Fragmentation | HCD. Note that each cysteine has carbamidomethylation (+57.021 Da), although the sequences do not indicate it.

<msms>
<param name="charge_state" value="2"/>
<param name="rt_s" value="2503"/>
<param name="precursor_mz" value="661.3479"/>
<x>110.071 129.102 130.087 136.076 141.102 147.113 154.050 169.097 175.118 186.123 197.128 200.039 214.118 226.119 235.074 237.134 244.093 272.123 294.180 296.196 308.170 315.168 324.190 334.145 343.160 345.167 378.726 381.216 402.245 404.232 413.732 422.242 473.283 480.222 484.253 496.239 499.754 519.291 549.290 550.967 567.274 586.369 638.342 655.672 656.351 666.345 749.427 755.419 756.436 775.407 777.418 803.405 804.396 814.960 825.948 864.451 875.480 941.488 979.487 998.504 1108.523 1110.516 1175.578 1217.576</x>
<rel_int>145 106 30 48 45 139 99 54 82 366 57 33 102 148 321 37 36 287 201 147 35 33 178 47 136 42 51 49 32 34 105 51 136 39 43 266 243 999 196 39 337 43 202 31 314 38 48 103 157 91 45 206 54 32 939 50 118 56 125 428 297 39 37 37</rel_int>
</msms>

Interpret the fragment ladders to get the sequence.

The precursor at m/z 661.3479 with charge 2+ has a neutral mass of 1320.681 Da.

y series read C-terminus first; origin at water plus a proton (19.018):
y1 147.113: +128.095 = K
y2 294.180: +147.067 = F
y3 422.242: +128.062 = Q
y4 519.291: +97.049 = P
y5 656.351: +137.060 = H
y6 755.419: +99.068 = V
y ion 941.488: +186.069 = a gap (could be W, or A + D, or E + G, in either order)
y ion 998.504: +57.016 = G
From the last y ion to the whole peptide (MH+): 323.18 = an unassigned stretch

b-ion ladder, read starting at the N-terminus, from a single proton (1.007):
b ion 324.190: +323.183 = an unassigned stretch
b ion 381.216: +57.026 = G
b ion 496.239: +115.023 = D
b ion 567.274: +71.035 = A
b ion 666.345: +99.071 = V
b ion 803.405: +137.060 = H
b ion 1175.578: +372.173 = maybe W + W
Step from the last b ion to MH+ less water: 128.10 = K

These steps get as far as (323.183 Da)GDAVHPQFK, leaving the gaps open.

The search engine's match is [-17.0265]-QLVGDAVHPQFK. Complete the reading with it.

The gap of 323.183 is [-17.0265]-QLV, calculated 323.185.
The whole peptide comes to 1320.683 Da, against 1320.681 measured.

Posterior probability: 0.99
Assigned peaks:
147.113	y1 +K
294.180	y2 +F
422.242	y3 +Q
519.291	y4 +P
656.351	y5 +H
755.419	y6 +V
413.732	y7++ +A
941.488	y8 +D
998.504	y9 +G
499.754	y9++
549.290	y10++ +V
324.190	b3 +[-17.0265]-QLV
381.216	b4 +G
496.239	b5 +D
567.274	b6 +A
666.345	b7 +V
803.405	b8 +H
1175.578	b11 +PQF
129.102	y1-H2O
130.087	y1-NH3
404.232	y3-H2O
197.128	a2
296.196	a3
775.407	a8
226.119	int(PQ)
237.134	int(VH)
244.093	int(GDA)
272.123	int(VGD)
308.170	int(AVH)
343.160	int(VGDA)
110.071	imm H